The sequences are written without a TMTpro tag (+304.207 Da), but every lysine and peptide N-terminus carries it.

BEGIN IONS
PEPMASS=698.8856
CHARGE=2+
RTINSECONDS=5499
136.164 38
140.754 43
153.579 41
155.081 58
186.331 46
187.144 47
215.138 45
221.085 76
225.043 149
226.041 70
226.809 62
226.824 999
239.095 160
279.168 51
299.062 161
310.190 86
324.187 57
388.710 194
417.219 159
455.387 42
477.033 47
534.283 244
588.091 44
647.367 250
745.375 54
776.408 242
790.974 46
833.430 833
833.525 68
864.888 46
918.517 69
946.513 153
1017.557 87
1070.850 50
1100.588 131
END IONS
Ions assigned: {"279.17": "y2", "534.28": "b2", "647.37": "b3", "776.41": "b4", "833.43": "b5", "946.51": "b6", "1017.56": "b7", "1100.59": "b8-H2O", "918.52": "a6", "187.14": "TL-CO internal", "215.14": "TL internal"}
ID: NDIEGLATLF, probability 99%
PTMs: only the fixed ones
Monoisotopic mass: 1395.7570 Da
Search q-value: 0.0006
Precursor neutral mass: 1395.757 Da

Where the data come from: The protease here was trypsin. Instrument: Orbitrap Fusion Lumos.